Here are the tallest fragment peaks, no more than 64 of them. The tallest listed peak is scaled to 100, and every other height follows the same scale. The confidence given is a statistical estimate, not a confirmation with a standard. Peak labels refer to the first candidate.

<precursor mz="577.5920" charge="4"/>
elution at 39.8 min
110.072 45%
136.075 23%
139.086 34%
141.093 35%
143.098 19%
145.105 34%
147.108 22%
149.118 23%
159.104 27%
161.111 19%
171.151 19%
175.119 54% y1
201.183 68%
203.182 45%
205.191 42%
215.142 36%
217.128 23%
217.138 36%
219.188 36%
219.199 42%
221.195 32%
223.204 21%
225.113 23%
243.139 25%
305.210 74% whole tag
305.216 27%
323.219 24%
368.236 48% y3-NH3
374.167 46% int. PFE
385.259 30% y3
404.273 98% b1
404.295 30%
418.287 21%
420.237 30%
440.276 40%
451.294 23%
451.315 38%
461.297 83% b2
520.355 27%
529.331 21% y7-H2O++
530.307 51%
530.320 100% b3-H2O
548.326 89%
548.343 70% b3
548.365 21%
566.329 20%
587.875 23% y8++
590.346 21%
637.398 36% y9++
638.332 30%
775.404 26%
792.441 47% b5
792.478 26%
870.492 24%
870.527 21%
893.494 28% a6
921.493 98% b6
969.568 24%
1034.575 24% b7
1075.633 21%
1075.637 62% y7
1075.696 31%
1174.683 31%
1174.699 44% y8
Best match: [iTRAQ8plex]-VGSPFELVVSGNK[iTRAQ8plex]PLR, 99%
Elemental formula: C91[13C]14H175N27[15N]2O28 | Monoisotopic mass: 2306.3572 Da | Precursor mass error: -7.9 ppm | Explained intensity: 41% | From protein: CD109 molecule (CD109, A0ABI7YNB8) | Species: Felis catus | Neutral mass: 2306.339 Da | Residues whose order the peaks leave open: P4-F5, S10-K13, P14-L15

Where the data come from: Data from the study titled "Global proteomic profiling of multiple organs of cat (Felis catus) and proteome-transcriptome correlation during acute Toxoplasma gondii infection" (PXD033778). Sample origin: Felis catus. Experimental condition: time: 7 days post-infection. The protease used was trypsin. MS used: TripleTOF 5600.